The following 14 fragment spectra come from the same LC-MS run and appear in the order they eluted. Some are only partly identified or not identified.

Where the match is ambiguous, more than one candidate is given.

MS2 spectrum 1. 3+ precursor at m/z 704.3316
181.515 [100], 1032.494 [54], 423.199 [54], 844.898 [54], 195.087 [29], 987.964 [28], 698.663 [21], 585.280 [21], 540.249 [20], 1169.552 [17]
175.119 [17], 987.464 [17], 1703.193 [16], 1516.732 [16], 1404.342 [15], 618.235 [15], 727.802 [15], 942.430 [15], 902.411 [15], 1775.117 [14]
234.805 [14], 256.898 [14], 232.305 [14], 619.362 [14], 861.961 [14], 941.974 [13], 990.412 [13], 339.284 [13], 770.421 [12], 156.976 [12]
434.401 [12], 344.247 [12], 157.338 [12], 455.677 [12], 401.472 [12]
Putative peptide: unknown

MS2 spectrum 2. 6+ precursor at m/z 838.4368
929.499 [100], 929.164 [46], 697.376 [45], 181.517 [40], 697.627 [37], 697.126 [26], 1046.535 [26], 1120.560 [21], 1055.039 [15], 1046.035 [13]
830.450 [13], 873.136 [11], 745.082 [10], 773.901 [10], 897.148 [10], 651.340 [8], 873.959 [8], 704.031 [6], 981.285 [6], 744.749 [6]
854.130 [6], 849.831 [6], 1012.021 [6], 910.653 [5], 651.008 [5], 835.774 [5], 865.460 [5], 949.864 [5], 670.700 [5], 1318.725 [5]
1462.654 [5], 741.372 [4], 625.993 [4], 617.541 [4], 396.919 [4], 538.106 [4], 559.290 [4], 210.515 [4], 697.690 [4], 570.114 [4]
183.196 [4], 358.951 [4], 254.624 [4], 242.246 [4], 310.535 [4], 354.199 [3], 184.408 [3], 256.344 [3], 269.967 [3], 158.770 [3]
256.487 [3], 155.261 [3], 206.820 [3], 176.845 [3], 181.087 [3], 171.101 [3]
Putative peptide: unknown

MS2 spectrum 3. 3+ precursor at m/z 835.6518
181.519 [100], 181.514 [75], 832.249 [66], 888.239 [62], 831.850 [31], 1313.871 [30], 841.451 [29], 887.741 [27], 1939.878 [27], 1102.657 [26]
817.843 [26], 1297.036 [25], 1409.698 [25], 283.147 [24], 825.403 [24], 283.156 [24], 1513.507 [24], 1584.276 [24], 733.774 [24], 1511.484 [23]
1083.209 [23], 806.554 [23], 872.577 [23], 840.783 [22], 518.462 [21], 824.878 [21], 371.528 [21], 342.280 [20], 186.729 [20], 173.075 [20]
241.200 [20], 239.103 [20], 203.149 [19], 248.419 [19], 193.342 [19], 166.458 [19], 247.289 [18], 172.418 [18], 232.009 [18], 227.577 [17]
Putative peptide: not identified

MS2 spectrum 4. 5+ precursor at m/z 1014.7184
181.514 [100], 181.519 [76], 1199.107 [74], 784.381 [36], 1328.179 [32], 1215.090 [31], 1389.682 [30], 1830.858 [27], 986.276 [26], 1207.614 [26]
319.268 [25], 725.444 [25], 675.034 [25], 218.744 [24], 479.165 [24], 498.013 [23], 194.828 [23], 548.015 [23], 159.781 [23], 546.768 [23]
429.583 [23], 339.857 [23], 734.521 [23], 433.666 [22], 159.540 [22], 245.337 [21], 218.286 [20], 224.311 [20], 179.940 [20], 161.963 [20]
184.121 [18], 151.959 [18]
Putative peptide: unknown

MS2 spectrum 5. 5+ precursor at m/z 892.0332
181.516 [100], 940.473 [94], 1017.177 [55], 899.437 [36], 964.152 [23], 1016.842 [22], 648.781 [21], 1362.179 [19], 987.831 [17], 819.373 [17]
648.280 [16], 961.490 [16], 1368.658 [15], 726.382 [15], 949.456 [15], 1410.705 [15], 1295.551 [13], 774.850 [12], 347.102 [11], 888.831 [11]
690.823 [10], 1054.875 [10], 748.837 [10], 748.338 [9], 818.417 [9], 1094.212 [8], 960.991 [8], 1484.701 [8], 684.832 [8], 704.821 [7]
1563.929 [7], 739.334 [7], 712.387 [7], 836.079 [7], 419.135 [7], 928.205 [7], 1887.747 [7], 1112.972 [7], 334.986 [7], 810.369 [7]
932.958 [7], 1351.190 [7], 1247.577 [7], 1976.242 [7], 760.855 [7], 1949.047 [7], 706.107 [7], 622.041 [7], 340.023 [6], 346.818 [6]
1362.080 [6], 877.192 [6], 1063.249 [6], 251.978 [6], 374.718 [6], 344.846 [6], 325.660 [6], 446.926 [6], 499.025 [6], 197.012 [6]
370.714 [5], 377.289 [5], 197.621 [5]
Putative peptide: none found

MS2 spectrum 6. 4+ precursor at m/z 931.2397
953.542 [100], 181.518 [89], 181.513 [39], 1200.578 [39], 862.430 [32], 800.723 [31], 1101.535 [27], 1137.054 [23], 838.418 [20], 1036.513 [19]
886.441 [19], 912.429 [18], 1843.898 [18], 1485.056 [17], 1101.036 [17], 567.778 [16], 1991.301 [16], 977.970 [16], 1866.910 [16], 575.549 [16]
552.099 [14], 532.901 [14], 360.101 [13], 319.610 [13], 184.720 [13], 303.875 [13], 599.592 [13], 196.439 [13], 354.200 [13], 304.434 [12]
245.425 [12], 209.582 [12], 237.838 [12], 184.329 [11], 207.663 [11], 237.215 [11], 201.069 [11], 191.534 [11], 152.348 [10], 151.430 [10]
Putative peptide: unidentified

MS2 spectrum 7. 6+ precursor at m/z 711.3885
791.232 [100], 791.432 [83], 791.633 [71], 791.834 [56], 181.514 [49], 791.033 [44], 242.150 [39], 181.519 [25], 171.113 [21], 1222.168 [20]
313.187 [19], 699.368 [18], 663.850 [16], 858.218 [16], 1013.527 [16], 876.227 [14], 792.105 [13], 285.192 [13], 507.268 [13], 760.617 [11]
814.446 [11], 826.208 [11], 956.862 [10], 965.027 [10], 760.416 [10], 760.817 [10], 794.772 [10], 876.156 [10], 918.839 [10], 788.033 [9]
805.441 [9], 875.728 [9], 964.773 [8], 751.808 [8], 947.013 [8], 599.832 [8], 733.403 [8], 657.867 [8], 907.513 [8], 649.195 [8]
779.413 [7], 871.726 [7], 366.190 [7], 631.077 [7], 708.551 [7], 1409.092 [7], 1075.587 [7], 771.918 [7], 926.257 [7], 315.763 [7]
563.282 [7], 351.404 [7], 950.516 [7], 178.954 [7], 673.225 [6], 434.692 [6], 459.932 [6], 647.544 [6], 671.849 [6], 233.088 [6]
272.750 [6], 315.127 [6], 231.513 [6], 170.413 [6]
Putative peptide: AVAAPGPSLAEVLRPEALM(ox)PVLRDPSVLAELAPHLPEQHR - 60%
Interpreted peaks: 171.113 is b2+; 242.150 is b3+; 285.192 is a4+; 313.187 is b4+; 507.268 is y8++; 663.850 is y11++; 699.368 is y12++; 708.551 is precursor-NH3^6; 779.413 is y6+; 792.105 is y21+++; 805.441 is y14++; 1013.527 is y8+

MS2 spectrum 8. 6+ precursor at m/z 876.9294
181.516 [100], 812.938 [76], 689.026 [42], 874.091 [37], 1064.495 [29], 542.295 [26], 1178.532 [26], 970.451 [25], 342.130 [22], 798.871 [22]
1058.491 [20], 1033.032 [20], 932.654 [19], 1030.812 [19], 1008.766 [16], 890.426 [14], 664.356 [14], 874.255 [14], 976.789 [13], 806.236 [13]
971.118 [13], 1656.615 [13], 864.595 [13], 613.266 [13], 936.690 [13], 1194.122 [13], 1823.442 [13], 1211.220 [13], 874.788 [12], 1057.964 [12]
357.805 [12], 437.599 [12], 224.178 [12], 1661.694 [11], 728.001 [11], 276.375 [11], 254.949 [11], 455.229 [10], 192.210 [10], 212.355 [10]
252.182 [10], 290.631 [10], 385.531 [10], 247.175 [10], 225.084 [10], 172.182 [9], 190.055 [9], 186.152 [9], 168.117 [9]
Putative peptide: unknown

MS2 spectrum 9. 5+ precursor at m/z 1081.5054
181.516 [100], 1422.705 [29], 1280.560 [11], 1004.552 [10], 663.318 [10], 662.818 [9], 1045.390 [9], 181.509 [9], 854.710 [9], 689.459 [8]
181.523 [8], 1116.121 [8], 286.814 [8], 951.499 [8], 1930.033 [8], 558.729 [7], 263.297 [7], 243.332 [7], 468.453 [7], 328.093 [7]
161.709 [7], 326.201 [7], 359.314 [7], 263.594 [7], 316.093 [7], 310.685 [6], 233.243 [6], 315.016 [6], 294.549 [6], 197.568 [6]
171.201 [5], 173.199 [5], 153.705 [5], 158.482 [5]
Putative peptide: unassigned

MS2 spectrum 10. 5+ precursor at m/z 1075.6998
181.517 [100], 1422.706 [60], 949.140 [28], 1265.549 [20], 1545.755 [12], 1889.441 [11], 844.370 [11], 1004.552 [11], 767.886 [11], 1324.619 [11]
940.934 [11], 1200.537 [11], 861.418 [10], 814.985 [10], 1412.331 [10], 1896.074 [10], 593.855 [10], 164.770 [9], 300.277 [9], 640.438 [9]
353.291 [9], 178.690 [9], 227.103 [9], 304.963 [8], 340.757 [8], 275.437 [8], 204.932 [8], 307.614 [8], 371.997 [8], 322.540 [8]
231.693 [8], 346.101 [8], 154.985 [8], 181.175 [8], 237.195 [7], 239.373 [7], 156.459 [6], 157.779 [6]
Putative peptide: no confident match

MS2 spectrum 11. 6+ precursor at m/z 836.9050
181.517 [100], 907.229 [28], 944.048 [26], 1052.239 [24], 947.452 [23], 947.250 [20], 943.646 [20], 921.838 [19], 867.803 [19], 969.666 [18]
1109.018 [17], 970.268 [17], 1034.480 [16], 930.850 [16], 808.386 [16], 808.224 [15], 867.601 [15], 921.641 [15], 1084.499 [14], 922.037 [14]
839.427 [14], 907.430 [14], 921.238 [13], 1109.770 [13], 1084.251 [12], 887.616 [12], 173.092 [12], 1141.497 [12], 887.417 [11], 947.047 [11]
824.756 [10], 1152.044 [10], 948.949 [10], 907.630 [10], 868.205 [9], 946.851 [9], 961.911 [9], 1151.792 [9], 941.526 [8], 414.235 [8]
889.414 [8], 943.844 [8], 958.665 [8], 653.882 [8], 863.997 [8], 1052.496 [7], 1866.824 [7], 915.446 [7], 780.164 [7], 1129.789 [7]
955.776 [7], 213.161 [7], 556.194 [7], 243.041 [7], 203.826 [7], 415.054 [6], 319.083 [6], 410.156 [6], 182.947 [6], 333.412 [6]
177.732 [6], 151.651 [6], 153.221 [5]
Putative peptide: no peptide assigned

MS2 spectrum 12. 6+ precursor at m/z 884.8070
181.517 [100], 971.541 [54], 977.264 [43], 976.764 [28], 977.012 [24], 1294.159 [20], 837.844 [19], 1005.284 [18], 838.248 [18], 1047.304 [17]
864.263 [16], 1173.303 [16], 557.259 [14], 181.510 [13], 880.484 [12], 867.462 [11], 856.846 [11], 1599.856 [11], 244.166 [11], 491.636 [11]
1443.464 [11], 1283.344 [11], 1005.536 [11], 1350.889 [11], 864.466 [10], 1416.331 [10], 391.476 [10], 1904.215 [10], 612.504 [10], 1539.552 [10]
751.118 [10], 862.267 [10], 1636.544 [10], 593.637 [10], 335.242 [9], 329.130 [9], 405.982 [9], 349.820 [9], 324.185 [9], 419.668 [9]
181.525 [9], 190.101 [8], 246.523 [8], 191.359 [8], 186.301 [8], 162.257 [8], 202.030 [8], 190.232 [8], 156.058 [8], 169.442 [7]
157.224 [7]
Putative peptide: unknown

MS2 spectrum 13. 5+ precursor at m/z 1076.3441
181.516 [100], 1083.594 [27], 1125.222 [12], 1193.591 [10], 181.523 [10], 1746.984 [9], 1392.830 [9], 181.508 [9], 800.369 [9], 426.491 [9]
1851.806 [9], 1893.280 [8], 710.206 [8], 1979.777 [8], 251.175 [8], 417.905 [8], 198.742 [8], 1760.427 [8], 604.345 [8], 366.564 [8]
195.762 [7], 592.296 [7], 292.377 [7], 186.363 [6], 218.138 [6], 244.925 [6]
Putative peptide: no confident match

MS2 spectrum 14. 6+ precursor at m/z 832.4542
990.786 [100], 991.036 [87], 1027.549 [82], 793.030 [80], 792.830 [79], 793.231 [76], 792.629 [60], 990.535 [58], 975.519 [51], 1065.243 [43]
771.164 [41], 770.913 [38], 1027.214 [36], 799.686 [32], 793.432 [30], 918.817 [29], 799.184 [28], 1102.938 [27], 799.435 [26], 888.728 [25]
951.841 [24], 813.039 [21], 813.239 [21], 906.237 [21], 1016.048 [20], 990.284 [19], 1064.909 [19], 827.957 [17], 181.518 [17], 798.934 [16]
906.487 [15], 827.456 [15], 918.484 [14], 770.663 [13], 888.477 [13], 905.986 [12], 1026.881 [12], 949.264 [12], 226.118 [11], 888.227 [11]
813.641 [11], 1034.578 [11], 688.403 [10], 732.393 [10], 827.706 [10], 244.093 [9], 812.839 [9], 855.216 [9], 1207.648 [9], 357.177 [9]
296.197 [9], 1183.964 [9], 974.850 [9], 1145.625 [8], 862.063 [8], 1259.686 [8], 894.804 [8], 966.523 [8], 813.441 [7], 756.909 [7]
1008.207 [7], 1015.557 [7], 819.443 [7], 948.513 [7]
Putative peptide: unassigned

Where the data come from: This sample is of Chlamydomonas reinhardtii origin. Conditions of this sample: strain: CC-4422 (dhc1b-3, mt+); genotype: dhc1b-3 temperature-sensitive dynein-2 heavy chain mutant; material: cilia; treatment: 34 °C for 10 hours, in situ DSSO cross-linking; medium: Tris-acetate-phosphate (TAP); extract: DSSO cross-linked peptides, size exclusion chromatography fraction; fraction: SEC B2. Peptides were generated by digestion with trypsin. Recorded on Orbitrap Eclipse.